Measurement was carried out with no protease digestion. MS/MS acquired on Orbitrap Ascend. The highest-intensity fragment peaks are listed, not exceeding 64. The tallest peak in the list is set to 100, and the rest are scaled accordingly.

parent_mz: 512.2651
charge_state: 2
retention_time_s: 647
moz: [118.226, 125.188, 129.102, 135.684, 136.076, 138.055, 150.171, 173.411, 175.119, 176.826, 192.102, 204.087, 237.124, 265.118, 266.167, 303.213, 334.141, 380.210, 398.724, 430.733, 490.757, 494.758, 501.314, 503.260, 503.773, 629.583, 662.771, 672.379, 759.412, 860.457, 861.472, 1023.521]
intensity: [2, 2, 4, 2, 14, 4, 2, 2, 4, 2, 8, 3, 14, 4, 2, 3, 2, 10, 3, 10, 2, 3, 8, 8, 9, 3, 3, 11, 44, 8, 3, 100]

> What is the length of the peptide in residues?
9 amino acid residues.

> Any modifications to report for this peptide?
Modifications to report: none.

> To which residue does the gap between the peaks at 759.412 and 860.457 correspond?
The separation is 101.045, consistent with threonine (T) at residue mass 101.048.

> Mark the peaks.
175.119 y1 +R; 303.213 y2 +K; 501.314 y4 +PT; 672.379 y6 +GN; 759.412 y7 +S; 380.210 y7^2+; 860.457 y8 +T; 430.733 y8^2+; 265.118 b2 +YT; 334.141 b3-18; 237.124 a2; 503.260 precursor-18^2+; 1023.521 precursor; 136.076 Imm-Y

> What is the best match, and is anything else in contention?
YTSGNPTKR
Probability: 0.99

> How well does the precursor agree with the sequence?
The calculated m/z equals 512.2645; accordingly, the error equals +1.1 ppm.

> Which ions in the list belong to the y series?
y1, y2, y4, y6, y7 and y8.

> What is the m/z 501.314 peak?
What appears at m/z 501.314 is y4, namely the last 4 residues (PTKR), charge 1+.

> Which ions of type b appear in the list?
b2.